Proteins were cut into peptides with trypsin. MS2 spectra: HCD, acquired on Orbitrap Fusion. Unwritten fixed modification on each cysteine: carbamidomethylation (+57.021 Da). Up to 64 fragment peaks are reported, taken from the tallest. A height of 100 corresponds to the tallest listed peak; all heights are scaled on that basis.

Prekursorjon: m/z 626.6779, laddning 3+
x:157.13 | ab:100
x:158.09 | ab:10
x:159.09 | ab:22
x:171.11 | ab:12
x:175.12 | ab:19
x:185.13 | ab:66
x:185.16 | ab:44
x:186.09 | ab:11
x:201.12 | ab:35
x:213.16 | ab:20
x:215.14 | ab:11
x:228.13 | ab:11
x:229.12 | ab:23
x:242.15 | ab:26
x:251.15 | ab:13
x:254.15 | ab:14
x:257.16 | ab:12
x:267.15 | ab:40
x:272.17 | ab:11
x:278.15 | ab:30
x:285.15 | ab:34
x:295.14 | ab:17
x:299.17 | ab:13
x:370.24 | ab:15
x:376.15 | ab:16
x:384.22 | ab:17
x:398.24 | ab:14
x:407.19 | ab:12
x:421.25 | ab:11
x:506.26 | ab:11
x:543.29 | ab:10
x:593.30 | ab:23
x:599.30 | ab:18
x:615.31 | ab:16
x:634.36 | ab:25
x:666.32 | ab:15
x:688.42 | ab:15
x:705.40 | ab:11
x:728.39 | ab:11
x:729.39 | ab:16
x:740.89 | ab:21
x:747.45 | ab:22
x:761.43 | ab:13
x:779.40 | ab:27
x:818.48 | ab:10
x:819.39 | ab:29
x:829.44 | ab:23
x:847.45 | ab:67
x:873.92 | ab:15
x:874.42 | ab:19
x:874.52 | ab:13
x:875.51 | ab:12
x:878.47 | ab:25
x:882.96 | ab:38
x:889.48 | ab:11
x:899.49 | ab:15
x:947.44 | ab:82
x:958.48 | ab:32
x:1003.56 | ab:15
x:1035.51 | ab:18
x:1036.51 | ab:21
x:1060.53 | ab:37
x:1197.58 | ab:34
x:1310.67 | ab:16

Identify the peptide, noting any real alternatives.
LAGGVAVLHIGAPSEVEMK (0.99)

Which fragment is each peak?
- 278.15: y2
- 407.19: y3
- 506.26: y4
- 819.39: y7
- 947.44: y9
- 1060.53: y10
- 1197.58: y11
- 599.30: y11++
- 1310.67: y12
- 740.89: y14++
- 847.45: y17++
- 882.96: y18++
- 185.13: b2
- 242.15: b3
- 299.17: b4
- 398.24: b5
- 818.48: b9
- 157.13: a2
- 370.24: a5
- 171.11: internal VA
- 185.16: internal VL-CO
- 186.09: internal AGG
- 201.12: internal EV-CO
- 213.16: internal VL
- 228.13: internal GVA
- 229.12: internal EV
- 251.15: internal LH
- 285.15: internal AGGV
- 421.25: internal AVLH

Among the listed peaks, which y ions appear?
y2, y3, y4, y7, y9, y10, y11, y12, y14, y17 and y18.

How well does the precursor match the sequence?
The calculated m/z equals 626.6766; accordingly, the error equals +2.0 ppm.